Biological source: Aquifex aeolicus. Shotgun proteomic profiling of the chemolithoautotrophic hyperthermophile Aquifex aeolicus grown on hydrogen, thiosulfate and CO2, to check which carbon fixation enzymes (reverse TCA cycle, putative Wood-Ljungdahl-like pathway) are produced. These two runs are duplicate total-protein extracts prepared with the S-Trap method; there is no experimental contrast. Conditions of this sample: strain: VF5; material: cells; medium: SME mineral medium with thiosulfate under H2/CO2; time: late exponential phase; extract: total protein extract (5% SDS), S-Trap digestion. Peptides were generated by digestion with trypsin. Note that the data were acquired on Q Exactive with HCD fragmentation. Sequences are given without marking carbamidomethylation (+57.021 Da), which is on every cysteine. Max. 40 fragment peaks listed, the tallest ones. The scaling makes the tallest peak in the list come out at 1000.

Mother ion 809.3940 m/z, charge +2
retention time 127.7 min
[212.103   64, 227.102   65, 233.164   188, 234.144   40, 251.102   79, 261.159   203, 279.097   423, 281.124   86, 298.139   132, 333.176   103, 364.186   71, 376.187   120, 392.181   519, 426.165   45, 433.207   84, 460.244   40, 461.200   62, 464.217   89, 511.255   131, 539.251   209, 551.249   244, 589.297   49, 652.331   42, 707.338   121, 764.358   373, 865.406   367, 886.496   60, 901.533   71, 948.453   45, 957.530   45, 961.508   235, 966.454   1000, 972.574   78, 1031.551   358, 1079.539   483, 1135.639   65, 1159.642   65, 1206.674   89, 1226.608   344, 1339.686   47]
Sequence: YDIFITTGGVSMGEK (0.99)
Molecular formula: C72H112N16O24S
Precursor mass error: -1.3 ppm
Share of listed intensity explained: 76%
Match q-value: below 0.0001
Protein match: Molybdopterin molybdenumtransferase (moeA1, O66448)
Matched peaks: 966.45 (y10); 392.18 (b3); 1079.54 (y11); 279.10 (b2); 764.36 (y8); 865.41 (y9); 1226.61 (y12); 551.25 (y5); 539.25 (b4); 261.16 (internal IF); 233.16 (internal IF-28); 511.26 (a4); 707.34 (y7); 376.19 (internal DIF); 333.18 (y3); 464.22 (y4); 433.21 (y9^2); 251.10 (a2); 364.19 (a3); 1339.69 (y13); 948.45 (y10-18); 652.33 (b5)
Another precursor seems to contribute: NPSIAYADGGLVILSK, 2+, precursor 809.45. Ions: 212.10 (b2); 234.14 (y2); 901.53 (y9); 972.57 (y10); 1135.64 (y11); 1206.67 (y12)